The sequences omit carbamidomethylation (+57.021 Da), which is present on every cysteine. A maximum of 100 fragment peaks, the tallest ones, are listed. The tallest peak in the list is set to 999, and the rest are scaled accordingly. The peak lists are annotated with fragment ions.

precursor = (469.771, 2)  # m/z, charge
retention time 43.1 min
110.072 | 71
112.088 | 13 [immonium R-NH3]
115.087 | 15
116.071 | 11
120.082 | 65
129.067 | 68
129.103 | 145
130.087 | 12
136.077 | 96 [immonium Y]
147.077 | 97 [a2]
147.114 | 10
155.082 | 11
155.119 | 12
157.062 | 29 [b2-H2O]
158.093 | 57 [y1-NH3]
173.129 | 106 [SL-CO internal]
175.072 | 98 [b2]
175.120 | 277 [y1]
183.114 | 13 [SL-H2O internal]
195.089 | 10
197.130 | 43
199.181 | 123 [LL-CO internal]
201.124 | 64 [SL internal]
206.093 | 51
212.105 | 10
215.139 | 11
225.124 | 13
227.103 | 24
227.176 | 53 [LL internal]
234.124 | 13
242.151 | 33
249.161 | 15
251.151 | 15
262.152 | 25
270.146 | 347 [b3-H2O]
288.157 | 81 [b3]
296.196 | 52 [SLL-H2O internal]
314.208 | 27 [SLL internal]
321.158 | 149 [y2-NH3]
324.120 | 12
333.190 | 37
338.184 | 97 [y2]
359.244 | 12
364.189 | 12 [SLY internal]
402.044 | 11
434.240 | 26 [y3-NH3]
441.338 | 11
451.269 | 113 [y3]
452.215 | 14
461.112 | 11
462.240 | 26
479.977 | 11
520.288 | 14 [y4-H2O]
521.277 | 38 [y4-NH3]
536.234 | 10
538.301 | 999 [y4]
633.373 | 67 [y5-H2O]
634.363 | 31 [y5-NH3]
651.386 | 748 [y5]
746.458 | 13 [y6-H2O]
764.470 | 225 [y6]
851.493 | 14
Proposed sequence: SSLLSLYR
Estimated probability: 99%
Next best: none
Modifications: none
Elemental formula: C42H71N11O13
Share of listed intensity explained: 83%
Cleavages seen: 6 of 7
From protein: Nuclear valosin-containing protein-like (NVL, O15381)
Position in protein: 121-128
Taxon: Homo sapiens
Precursor neutral mass: 937.527 Da

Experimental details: The origin of the sample is Homo sapiens. Fragmentation = HCD.